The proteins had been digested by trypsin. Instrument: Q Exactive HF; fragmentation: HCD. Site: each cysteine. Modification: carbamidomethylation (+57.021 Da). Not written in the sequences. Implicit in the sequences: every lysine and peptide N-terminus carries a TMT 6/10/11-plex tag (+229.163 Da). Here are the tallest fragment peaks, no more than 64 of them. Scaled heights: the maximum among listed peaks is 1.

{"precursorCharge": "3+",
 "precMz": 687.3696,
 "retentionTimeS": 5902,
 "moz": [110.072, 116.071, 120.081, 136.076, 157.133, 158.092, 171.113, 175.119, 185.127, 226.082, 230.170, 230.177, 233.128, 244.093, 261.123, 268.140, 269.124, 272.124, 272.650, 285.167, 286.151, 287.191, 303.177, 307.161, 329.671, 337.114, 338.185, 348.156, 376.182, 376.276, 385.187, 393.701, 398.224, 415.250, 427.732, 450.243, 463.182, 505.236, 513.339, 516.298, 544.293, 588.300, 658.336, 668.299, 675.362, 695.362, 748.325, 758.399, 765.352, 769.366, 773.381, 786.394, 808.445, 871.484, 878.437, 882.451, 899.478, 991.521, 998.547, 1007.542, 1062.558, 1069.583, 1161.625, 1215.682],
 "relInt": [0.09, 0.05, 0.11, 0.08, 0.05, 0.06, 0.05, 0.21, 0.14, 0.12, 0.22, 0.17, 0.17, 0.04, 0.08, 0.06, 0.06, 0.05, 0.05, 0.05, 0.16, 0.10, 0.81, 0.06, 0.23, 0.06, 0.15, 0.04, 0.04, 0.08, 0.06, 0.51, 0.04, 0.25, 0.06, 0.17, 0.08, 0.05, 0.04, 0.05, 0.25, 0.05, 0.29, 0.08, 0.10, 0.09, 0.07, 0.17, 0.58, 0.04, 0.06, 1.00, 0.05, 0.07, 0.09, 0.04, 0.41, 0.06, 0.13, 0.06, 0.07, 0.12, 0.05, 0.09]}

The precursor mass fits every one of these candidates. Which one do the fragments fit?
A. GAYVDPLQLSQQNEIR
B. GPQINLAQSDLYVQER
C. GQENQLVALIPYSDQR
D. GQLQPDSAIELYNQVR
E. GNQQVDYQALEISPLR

C - GQENQLVALIPYSDQR.

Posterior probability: 99%
Assignments: 136.076 immonium Y, 157.133 internal AL-CO, 158.092 y1-NH3+, 171.113 internal VA, 175.119 y1+, 185.127 internal AL, 226.082 internal EN-H2O, 230.170 tag ion, 233.128 internal PY-CO, 244.093 internal EN, 261.123 internal PY, 285.167 y2-H2O+, 286.151 y2-NH3+, 287.191 b1+, 303.177 y2+, 348.156 internal PYS, 398.224 b2-NH3+, 415.250 b2+, 463.182 internal PYSD, 505.236 y4+, 516.298 a3+, 544.293 b3+, 658.336 b4+, 668.299 y5+, 748.325 y6-NH3+, 758.399 a5+, 765.352 y6+, 769.366 b5-NH3+, 786.394 b5+, 871.484 a6+, 878.437 y7+, 882.451 b6-NH3+, 899.478 b6+, 991.521 y8+, 998.547 b7+, 1062.558 y9+, 1069.583 b8+, 1161.625 y10+